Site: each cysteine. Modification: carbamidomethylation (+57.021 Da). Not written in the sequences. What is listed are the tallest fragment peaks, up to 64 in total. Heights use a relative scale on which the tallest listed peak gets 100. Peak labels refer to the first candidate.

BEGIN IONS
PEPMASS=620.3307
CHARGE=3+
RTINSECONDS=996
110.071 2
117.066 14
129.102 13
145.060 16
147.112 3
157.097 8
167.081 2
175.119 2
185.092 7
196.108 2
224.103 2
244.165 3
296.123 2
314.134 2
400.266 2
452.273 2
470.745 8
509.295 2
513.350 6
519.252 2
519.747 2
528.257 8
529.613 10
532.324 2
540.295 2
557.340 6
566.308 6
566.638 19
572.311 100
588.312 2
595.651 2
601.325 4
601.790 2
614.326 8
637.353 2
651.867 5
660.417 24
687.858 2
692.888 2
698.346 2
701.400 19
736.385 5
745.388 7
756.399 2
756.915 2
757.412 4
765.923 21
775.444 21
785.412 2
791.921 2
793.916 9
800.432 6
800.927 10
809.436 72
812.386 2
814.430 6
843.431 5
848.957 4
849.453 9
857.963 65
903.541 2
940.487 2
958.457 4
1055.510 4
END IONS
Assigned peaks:
y1: 147.112
y2: 244.165
y3: 400.266
y4: 513.350
y5: 660.417
y6: 775.444
y7: 903.541
y7(2+): 452.273
y8(2+): 509.295
y10(2+): 651.867
y11(2+): 701.400
y12(2+): 765.923
y13(2+): 809.436
y14(2+): 857.963
y14(3+): 572.311
y15(3+): 601.325
b2: 145.060
y1-18: 129.102
y11-17(2+): 692.888
y12-18(2+): 756.915
y12-17(2+): 757.412
y13-18(2+): 800.432
y13-17(2+): 800.927
y14-18(2+): 848.957
y14-17(2+): 849.453
b3-18: 224.103
a2: 117.066
parent-18(3+): 614.326
int(SP-28): 157.097
int(SP-18): 167.081
int(SP): 185.092
int(PSE-18): 296.123
int(PSE): 314.134
int(PSEVRE): 698.346
Putative peptide: GSPSEVRENKDFIRPK (99%)
PTMs: none; Mass error: +0.3 ppm; Intensity explained: 78%; Bonds covered: 14 of 15; Protein match: Serine/threonine-protein kinase DCLK1 (DCLK1, O15075); Protein positions: 171-186; Residues the ladder does not order: R7-E8

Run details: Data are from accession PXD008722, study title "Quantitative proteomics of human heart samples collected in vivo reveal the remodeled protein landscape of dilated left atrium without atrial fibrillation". Organism(s): Homo sapiens. Sample details: material: right atrium biopsy; clinical group: mitral valve regurgitation; fraction: 3. Cleaved with trypsin. Run on Q Exactive, fragmented with HCD.